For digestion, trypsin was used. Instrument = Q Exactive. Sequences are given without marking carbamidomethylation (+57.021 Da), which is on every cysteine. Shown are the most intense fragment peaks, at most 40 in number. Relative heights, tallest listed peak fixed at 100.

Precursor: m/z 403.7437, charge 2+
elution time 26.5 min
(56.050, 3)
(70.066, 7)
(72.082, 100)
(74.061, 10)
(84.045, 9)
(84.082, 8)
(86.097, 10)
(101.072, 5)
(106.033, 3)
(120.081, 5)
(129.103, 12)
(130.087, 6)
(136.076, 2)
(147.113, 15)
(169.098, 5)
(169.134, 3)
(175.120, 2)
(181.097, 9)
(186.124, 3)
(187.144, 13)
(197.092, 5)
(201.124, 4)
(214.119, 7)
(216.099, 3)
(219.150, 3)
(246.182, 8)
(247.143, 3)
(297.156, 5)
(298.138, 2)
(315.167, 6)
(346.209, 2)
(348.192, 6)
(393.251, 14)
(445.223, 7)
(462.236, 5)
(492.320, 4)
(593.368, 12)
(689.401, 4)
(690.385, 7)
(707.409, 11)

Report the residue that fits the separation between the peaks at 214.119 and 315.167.
The residue matching the gap of 101.048 is threonine (T), residue mass 101.048.

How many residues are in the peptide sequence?
7 residues long.

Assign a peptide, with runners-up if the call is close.
VNTVFVK
Probability: 99%
Lower-ranked matches: none

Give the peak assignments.
147.113 = y(1)+ +K; 246.182 = y(2)+ +V; 393.251 = y(3)+ +F; 492.320 = y(4)+ +V; 593.368 = y(5)+ +T; 707.409 = y(6)+ +N; 214.119 = b(2)+ +VN; 315.167 = b(3)+ +T; 129.103 = y(1)-H2O+; 130.087 = y(1)-NH3+; 689.401 = y(6)-H2O+; 690.385 = y(6)-NH3+; 197.092 = b(2)-NH3+; 297.156 = b(3)-H2O+; 298.138 = b(3)-NH3+; 186.124 = a(2)+; 201.124 = internal TV; 216.099 = internal NT; 219.150 = internal VF-CO; 247.143 = internal VF; 348.192 = internal TVF; 462.236 = internal NTVF; 72.082 = V immonium; 74.061 = T immonium; 84.082 = K-NH3 immonium; 120.081 = F immonium

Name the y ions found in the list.
y1, y2, y3, y4, y5 and y6.

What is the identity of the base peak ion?
The peak at m/z 72.082 comes from V immonium, that is, the immonium ion of valine.

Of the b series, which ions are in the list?
b2 and b3.